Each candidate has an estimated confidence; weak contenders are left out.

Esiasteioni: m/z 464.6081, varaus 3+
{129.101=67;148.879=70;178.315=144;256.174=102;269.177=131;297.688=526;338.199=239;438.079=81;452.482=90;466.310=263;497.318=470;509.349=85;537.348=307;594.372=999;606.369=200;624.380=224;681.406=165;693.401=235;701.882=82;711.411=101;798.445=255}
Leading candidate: RVPIASSSPPPRK - confident
Elemental formula: C61H106N20O17
Precursor mass error: -1.4 ppm
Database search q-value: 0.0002
Protein: Proteophosphoglycan ppg4 (FGENESH: predicted gene_6.331, A0A0K3CF14)
Position in protein: 829-841
Organism: Rhodotorula toruloides
Neutral mass: 1390.802 Da
Peak labels: [(129.10, "y(1)-H2O"), (256.17, "b(2)"), (269.18, "b(5)^2"), (297.69, "y(5)^2"), (466.31, "b(4)"), (497.32, "y(4)"), (537.35, "b(5)"), (594.37, "y(5)"), (606.37, "b(6)-H2O"), (624.38, "b(6)"), (681.41, "y(6)"), (693.40, "b(7)-H2O"), (711.41, "b(7)"), (798.45, "b(8)")]

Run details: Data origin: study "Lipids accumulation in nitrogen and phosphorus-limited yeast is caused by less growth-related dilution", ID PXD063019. Organisms in this study: Yarrowia lipolytica and Rhodotorula toruloides. Sample conditions: strain: IFO0880; material: cells; method: label-free data-dependent acquisition, Orbitrap Fusion Lumos. The proteins underwent trypsin digestion. Fragmented by HCD.